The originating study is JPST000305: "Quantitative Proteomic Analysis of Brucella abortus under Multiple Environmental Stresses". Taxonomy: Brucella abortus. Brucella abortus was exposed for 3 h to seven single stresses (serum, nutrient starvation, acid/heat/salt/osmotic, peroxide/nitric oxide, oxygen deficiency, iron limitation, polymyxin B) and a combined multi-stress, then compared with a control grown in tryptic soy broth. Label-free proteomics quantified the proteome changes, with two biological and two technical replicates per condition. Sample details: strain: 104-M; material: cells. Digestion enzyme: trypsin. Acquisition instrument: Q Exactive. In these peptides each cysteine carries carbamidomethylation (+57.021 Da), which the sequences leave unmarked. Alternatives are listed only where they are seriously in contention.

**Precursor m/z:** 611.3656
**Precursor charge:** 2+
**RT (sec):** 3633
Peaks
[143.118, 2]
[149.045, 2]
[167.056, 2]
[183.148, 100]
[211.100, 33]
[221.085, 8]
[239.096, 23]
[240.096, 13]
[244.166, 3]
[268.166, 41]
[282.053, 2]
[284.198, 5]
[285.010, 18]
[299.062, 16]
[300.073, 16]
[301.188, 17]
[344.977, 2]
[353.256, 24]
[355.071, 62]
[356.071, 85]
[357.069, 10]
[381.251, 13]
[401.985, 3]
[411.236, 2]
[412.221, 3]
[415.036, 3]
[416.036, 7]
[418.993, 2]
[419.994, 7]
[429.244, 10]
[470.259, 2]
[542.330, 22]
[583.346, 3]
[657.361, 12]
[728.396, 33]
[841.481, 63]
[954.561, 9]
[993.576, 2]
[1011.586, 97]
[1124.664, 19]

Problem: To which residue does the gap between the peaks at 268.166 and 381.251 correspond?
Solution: Taking the difference yields 113.085, in agreement with leucine or isoleucine (L/I), residue mass 113.084.

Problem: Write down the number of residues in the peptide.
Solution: Its length is 12 residues.

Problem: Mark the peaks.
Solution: 244.166 -> y(2) +PK | 301.188 -> y(3) +G | 429.244 -> y(4) +Q | 542.330 -> y(5) +L | 657.361 -> y(6) +D | 728.396 -> y(7) +A | 841.481 -> y(8) +L | 954.561 -> y(9) +I | 1011.586 -> y(10) +G | 1124.664 -> y(11) +I | 268.166 -> b(3) +PIG | 381.251 -> b(4) +I | 411.236 -> y(4)-H2O | 412.221 -> y(4)-NH3 | 993.576 -> y(10)-H2O | 183.148 -> a(2) | 353.256 -> a(4) | 284.198 -> int(IGI)

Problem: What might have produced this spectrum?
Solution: PIGILADLQGPK (99%)